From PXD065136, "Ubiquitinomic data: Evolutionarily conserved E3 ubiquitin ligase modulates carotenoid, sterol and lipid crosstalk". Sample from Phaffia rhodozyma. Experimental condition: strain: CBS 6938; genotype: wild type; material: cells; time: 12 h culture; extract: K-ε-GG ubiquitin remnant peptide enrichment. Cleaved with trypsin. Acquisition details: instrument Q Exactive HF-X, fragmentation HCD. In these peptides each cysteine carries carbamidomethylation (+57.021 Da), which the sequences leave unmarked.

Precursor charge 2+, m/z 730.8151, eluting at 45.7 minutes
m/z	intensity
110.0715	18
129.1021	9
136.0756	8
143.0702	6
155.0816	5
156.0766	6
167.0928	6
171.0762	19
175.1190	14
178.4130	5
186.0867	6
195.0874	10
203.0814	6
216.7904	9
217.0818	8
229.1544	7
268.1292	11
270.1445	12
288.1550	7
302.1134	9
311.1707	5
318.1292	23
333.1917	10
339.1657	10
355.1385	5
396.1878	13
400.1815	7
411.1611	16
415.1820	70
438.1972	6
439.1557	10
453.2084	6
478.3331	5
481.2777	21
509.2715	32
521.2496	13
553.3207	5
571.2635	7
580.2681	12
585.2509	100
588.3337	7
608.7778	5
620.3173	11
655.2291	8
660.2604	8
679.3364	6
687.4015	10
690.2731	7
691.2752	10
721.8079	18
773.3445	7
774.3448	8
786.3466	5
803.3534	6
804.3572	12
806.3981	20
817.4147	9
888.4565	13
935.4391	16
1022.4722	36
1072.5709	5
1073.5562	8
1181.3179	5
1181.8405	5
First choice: DEGHSEWVSCVR 0.99
Theoretical neutral mass: 1459.6150 Da; Precursor mass error: +0.4 ppm; Matched intensity: 26%; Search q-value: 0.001; Organism: Phaffia rhodozyma; Precursor neutral mass: 1459.616 Da; Order not fixed by the main ion series: D1-E2, S9-V11
Assignments:
  1022.4722 y8
  806.3981 y6
  110.0715 imm. H
  721.8079 p-H2O 2+
  411.1611 a4
  935.4391 y7
  175.1190 y1
  521.2496 y4
  580.2681 y9 2+
  620.3173 y5
  439.1557 b4
  217.0818 a2
  655.2291 b6
  571.2635 y9-H2O 2+
  608.7778 y10 2+